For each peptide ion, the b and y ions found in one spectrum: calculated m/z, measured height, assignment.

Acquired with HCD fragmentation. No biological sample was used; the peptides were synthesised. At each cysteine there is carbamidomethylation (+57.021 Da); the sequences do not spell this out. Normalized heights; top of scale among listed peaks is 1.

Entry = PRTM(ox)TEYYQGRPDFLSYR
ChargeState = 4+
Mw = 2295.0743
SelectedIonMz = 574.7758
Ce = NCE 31
175.119 0.08 (y(1))
178.108 0.01 (b(3)(2+))
251.626 0.08 (b(4)(2+))
254.161 0.06 (b(2))
302.150 0.08 (b(5)(2+))
338.182 0.02 (y(2))
355.209 0.03 (b(3))
366.671 0.22 (b(6)(2+))
425.214 0.14 (y(3))
448.203 0.06 (b(7)(2+))
449.227 0.02 (y(7)(2+))
467.219 0.01 (b(11)(3+))
467.902 0.04 (y(11)(3+))
502.244 0.12 (b(4))
522.256 0.02 (y(12)(3+))
527.277 0.02 (y(8)(2+))
555.788 0.47 (y(9)(2+))
603.292 0.13 (b(5))
619.817 0.82 (y(10)(2+))
685.367 0.13 (y(5))
700.325 0.01 (b(11)(2+))
701.349 1.00 (y(11)(2+))
732.334 0.33 (b(6))
733.681 0.01 (y(17)(3+))
782.881 0.71 (y(12)(2+))
806.365 0.05 (b(13)(2+))
847.402 0.09 (y(13)(2+))
879.899 0.03 (b(14)(2+))
895.398 0.16 (b(7))
897.446 0.07 (y(7))
897.926 0.04 (y(14)(2+))
1058.461 0.02 (b(8))

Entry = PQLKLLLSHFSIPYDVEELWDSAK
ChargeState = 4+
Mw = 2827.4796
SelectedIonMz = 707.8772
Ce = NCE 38
147.113 0.24 (y(1))
218.150 0.15 (y(2))
226.119 0.61 (b(2))
305.182 0.56 (y(3))
339.203 0.26 (b(3))
360.190 0.03 (y(6)(2+))
420.209 0.61 (y(4))
422.252 0.04 (b(11)(3+))
467.298 0.13 (b(4))
489.232 0.04 (y(8)(2+))
515.824 0.22 (b(9)(2+))
580.382 0.13 (b(5))
589.358 0.30 (b(10)(2+))
606.288 1.00 (y(5))
632.874 0.80 (b(11)(2+))
689.416 0.41 (b(12)(2+))
693.466 0.12 (b(6))
719.372 0.56 (y(6))
806.550 0.15 (b(7))
848.415 0.59 (y(7))
876.988 0.45 (b(15)(2+))
893.582 0.08 (b(8))
977.457 0.48 (y(8))
1030.641 0.05 (b(9))
1076.526 0.09 (y(9))
1177.709 0.07 (b(10))
1191.553 0.08 (y(10))
1264.741 0.08 (b(11))
1377.825 0.24 (b(12))

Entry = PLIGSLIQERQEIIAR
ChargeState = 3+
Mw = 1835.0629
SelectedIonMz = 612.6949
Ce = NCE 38
175.119 0.62 (y(1))
211.144 0.83 (b(2))
246.156 0.05 (y(2))
324.228 0.07 (b(3))
359.240 0.05 (y(3))
443.267 0.11 (y(7)(2+))
472.324 0.09 (y(4))
571.817 0.05 (y(9)(2+))
628.359 0.10 (y(10)(2+))
728.418 0.13 (y(12)(2+))
729.425 0.06 (y(6))
756.928 0.82 (y(13)(2+))
813.470 1.00 (y(14)(2+))
870.012 0.38 (y(15)(2+))

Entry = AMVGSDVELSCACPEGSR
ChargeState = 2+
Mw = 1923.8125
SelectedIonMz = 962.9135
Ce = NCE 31
175.119 0.09 (y(1))
203.085 0.48 (b(2))
262.151 0.04 (y(2))
302.153 0.10 (b(3))
319.172 0.34 (y(3))
446.207 0.02 (b(5))
448.215 0.03 (y(4))
545.268 0.75 (y(5))
561.234 0.12 (b(6))
660.302 0.06 (b(7))
705.298 0.30 (y(6))
776.336 0.23 (y(7))
789.345 0.04 (b(8))
902.429 0.02 (b(9))
936.366 0.39 (y(8))
989.461 0.01 (b(10))
1023.398 1.00 (y(9))
1136.482 0.63 (y(10))
1265.525 0.70 (y(11))
1364.593 0.23 (y(12))
1479.620 0.15 (y(13))
1566.652 0.09 (y(14))
1606.655 0.03 (b(15))
1623.674 0.25 (y(15))
1722.742 0.04 (y(16))

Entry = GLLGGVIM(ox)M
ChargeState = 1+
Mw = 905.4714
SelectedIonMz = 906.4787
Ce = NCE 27
150.058 0.01 (y(1))
171.113 0.02 (b(2))
284.197 0.05 (b(3))
297.094 0.54 (y(2))
341.218 0.04 (b(4))
398.240 0.15 (b(5))
410.178 0.91 (y(3))
497.308 1.00 (b(6))
509.246 0.06 (y(4))
566.268 0.07 (y(5))
610.392 0.47 (b(7))
623.289 0.23 (y(6))
736.373 0.21 (y(7))
757.428 0.24 (b(8))
849.457 0.01 (y(8))

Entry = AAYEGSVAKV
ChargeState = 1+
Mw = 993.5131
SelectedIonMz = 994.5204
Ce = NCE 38
143.081 0.18 (b(2))
246.181 1.00 (y(2))
306.145 0.81 (b(3))
317.218 0.61 (y(3))
416.287 0.14 (y(4))
435.187 0.36 (b(4))
492.209 0.11 (b(5))
503.319 0.07 (y(5))
560.340 0.18 (y(6))
579.241 0.29 (b(6))
678.309 0.06 (b(7))
689.383 0.08 (y(7))
852.446 0.05 (y(8))

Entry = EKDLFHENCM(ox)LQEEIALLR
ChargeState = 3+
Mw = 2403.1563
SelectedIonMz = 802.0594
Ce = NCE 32
175.119 0.53 (y(1))
258.145 0.12 (b(2))
288.203 0.19 (y(2))
373.172 0.13 (b(3))
401.287 0.13 (y(3))
472.324 0.37 (y(4))
486.256 0.08 (b(4))
585.408 0.38 (y(5))
587.253 0.10 (b(9)(2+))
660.771 0.15 (b(10)(2+))
714.451 0.64 (y(6))
770.383 0.09 (b(6))
843.493 1.00 (y(7))
886.427 0.11 (y(14)(2+))
971.552 0.68 (y(8))
1013.469 0.10 (b(8))
1016.503 0.09 (y(16)(2+))
1074.017 0.11 (y(17)(2+))
1084.636 0.37 (y(9))

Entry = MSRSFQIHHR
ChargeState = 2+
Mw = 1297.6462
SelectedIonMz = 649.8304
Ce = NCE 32
175.119 1.00 (y(1))
312.178 0.21 (y(2))
375.181 0.19 (b(3))
449.237 0.21 (y(3))
562.321 0.12 (y(4))
690.379 0.15 (y(5))
837.448 0.10 (y(6))
924.480 0.40 (y(7))
987.483 0.35 (b(8))
1124.542 0.67 (b(9))

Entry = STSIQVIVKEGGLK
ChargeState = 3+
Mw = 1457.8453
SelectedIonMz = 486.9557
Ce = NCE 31
147.113 0.18 (y(1))
189.087 0.53 (b(2))
260.197 0.06 (y(2))
316.192 0.03 (y(6)(2+))
317.218 0.01 (y(3))
365.727 0.05 (y(7)(2+))
374.240 0.17 (y(4))
422.269 0.07 (y(8)(2+))
471.803 0.14 (y(9)(2+))
503.282 0.24 (y(5))
535.832 0.45 (y(10)(2+))
592.374 0.30 (y(11)(2+))
616.330 0.05 (b(6))
631.377 0.38 (y(6))
635.890 1.00 (y(12)(2+))
686.414 0.08 (y(13)(2+))
730.446 0.58 (y(7))
843.530 0.71 (y(8))
942.598 0.47 (y(9))
1070.657 0.25 (y(10))